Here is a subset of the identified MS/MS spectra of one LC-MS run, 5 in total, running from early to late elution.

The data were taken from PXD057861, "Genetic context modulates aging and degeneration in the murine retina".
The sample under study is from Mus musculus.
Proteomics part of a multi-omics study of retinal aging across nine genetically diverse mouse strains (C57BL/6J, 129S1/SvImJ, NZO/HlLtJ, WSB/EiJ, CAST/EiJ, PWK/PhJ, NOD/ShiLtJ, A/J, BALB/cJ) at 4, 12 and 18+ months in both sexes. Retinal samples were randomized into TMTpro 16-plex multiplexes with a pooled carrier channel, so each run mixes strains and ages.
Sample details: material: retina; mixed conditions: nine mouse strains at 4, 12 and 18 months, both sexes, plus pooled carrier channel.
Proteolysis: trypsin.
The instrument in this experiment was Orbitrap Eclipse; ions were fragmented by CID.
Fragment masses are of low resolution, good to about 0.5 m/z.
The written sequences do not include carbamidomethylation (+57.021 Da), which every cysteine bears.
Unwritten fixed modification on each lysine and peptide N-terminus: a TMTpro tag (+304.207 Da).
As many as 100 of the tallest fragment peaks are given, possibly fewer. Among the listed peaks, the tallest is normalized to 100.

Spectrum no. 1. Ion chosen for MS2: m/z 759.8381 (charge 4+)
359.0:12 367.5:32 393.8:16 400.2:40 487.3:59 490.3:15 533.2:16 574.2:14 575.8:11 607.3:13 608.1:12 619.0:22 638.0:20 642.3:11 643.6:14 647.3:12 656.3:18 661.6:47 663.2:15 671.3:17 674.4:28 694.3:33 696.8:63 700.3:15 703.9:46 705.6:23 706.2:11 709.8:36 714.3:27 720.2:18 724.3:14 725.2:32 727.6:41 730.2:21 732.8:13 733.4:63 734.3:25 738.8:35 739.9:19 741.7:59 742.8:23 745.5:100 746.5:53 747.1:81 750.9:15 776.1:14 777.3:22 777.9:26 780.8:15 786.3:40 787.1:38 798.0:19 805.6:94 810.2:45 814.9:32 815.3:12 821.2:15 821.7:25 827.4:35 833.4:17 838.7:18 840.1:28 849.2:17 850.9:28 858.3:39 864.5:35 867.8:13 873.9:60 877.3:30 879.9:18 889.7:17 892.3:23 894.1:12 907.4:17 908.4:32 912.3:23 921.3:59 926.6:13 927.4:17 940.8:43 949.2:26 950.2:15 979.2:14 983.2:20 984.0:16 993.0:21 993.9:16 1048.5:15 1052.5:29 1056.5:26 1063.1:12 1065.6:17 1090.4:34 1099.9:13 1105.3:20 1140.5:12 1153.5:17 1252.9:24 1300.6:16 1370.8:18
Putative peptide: GGGGNSSSSGSGSGSGSGSPSTGSSGSSSSPGAR (confidence 99%)
Formula: C107[13C]7H187N39[15N]2O56
Protein: Aspartyl/asparaginyl beta-hydroxylase (Asph, Q8BSY0)
Residues: 9-42
Identified fragments:
805.6	y9+ or y19++
733.4	y17++
487.3	y5+
921.3	y22++
661.6	y7+ or y15++
400.2	y4+
786.3	b17++
908.4	b8+
814.9	b18++
877.3	y21++
1052.5	b10+
1252.9	y30++
993.0	y24++
849.2	y20++
907.4	b20++
574.2	y6+

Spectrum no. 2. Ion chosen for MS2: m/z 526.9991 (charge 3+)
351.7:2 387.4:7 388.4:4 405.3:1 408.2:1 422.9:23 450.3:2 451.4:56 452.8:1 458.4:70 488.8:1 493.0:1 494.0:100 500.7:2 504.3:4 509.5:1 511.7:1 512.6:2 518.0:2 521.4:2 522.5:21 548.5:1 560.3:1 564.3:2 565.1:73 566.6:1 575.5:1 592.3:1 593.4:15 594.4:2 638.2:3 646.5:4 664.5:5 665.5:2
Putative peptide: AAIAAAAAAAAK (confidence 99%)
Formula: C58[13C]14H125N15[15N]4O19
Protein: Large ribosomal subunit protein eL14 (Rpl14-ps1, Q569Z0)
Residues: 148-159
Identified fragments:
494.0	b9++
565.1	b11++
458.4	b8++
451.4	y1+
422.9	b7++
522.5	y2+
593.4	y3+
387.4	b6++
664.5	y4+
646.5	y4-H2O+
594.4	y3+ 13C
665.5	y4+ 13C

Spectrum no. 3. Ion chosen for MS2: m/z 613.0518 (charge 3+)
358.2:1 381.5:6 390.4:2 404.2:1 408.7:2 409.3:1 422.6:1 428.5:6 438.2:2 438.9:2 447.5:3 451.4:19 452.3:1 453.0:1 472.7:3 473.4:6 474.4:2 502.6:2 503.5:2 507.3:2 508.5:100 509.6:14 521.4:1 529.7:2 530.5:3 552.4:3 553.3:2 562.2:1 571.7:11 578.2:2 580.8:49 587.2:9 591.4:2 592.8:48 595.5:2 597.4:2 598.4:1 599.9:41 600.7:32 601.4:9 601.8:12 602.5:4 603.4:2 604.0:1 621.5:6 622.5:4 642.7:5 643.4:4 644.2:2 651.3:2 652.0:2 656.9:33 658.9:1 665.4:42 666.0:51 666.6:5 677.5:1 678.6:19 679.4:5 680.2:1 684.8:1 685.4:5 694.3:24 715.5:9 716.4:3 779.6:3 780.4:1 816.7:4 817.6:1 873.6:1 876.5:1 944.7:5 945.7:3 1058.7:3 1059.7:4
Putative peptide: VVVITGANTGIGK (confidence 99%)
Formula: C70[13C]14H147N17[15N]4O23
Protein: Retinol dehydrogenase 12 (Rdh12, Q8BYK4)
Residues: 41-53
Identified fragments:
508.5	y2+
580.8	b9++
665.4	b11++
599.9	b10-H2O++
694.3	b12++
451.4	y1+
678.6	y4+
509.6	y2+ 13C
571.7	b9-H2O++
715.5	b4+
621.5	y3+
944.7	b7+
679.4	y4+ 13C
816.7	b5+
779.6	y5+
716.4	b4+ 13C
1058.7	b8+
945.7	b7+ 13C
447.5	y6++
817.6	b5+ 13C
452.3	y1+ 13C
780.4	y5+ 13C

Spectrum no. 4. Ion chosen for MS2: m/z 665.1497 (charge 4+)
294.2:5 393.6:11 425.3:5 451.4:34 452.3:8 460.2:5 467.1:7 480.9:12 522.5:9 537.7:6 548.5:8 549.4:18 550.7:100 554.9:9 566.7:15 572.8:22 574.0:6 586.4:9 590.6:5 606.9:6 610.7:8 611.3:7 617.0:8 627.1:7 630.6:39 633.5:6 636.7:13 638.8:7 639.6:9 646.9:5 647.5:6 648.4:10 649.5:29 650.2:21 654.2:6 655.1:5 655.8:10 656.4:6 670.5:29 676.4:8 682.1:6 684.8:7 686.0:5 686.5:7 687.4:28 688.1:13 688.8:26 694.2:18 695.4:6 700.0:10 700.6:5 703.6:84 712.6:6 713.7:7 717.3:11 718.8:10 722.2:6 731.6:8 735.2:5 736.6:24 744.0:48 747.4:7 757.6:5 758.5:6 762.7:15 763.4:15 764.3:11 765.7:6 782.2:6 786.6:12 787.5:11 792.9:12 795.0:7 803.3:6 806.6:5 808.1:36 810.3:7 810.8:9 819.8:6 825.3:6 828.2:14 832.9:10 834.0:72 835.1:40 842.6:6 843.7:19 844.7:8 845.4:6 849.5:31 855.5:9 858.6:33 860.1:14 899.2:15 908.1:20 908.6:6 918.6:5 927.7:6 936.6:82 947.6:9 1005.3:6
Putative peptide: RFGVPVIADGGIQTVGHVVK (confidence 99%)
Formula: C109[13C]14H203N29[15N]4O31
Protein: Inosine-5'-monophosphate dehydrogenase 1 (Impdh1, P50096)
Residues: 356-375
Identified fragments:
550.7	y2+
703.6	b18+++
936.6	b16++
744.0	b12++
630.6	b9++
808.1	b13++
451.4	y1+
858.6	b14++
849.5	y14++
649.5	y3+
687.4	b11++
736.6	a4+ or b19+++
908.1	b15++
843.7	y5+
899.2	y15++ or b15-H2O++
480.9	b6++
786.6	y4+
648.4	b3-NH3+
700.0	y11++
522.5	y7++
947.6	y16++
452.3	y1+ 13C
844.7	y5+ 13C
647.5	b3-H2O+
757.6	y12++

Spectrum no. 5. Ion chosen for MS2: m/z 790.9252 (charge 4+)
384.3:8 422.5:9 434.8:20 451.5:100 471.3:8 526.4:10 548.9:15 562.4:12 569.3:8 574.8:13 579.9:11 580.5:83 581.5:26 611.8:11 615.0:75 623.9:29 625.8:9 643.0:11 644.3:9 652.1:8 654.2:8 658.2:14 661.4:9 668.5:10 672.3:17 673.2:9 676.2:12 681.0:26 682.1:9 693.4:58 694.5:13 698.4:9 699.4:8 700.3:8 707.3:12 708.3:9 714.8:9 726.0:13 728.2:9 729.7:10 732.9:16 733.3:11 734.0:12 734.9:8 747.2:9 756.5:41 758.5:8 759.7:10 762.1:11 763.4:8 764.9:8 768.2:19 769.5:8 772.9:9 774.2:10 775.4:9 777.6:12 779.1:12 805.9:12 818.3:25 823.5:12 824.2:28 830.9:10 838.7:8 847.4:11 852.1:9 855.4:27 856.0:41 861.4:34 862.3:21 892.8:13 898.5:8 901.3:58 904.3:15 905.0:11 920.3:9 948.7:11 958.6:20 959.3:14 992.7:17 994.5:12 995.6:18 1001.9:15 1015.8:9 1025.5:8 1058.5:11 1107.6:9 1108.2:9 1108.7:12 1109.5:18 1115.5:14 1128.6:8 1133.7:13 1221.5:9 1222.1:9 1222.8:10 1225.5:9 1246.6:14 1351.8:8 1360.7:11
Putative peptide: MVYSTCSLNPVEDEAVIAALLEK (confidence 99%)
Formula: C127[13C]14H232N28[15N]4O44S2
Protein: RNA cytosine C(5)-methyltransferase NSUN2 (Nsun2, Q1HFZ0)
Residues: 316-338
Identified fragments:
451.5	y1+
580.5	y2+
693.4	y3+
901.3	y14++ or b13++
581.5	y2+ 13C
1246.6	b8+
1133.7	b7+
694.5	y3+ 13C
779.1	b11++
948.7	y6+
1360.7	b9+ or y10+
698.4	b3+